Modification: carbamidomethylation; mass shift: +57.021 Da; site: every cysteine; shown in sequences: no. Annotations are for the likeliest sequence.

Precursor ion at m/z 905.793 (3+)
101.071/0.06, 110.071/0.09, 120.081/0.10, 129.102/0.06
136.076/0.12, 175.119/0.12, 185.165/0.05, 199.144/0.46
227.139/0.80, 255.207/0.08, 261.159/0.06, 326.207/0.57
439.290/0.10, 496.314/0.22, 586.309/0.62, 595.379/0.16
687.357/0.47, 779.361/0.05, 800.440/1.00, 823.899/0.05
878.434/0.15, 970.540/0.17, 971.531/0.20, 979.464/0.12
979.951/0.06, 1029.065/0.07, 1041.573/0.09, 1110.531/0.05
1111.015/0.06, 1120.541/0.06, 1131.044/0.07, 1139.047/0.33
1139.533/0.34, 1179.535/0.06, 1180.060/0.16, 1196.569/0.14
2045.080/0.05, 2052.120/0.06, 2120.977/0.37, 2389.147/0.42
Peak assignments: 136.076 Y immonium, 175.119 y(1), 199.144 a(2), 227.139 b(2), 326.207 b(3), 439.290 b(4), 496.314 b(5), 586.309 y(5), 595.379 b(6), 687.357 y(6), 800.440 y(7), 970.540 y(9), 979.464 y(18)²⁺, 1041.573 y(10), 1110.531 y(20)²⁺, 1139.047 y(21)²⁺, 2120.977 y(19)
Candidate: [+42.0106]-ALVIGVYADEEDKNDAGILTPAGWR (85%)
Modifications: acetylation on the N-terminus | Monoisotopic mass: 2714.3552 Da | Share of listed intensity explained: 70% | Cleavages seen: 12 of 24 | Species: Drosophila melanogaster | Measured neutral mass: 2714.357 Da | Order not shown by the fragments: A1-L2, A8-D15, G17-I18, P21-W24

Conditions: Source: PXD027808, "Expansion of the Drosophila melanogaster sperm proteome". Biological source: Drosophila melanogaster. Recorded for this sample: strain: w1118; material: sperm from seminal vesicles; time: 7 days old; medium: cornmeal medium. Proteins were subjected to digestion with trypsin. Analysis was carried out on Q Exactive.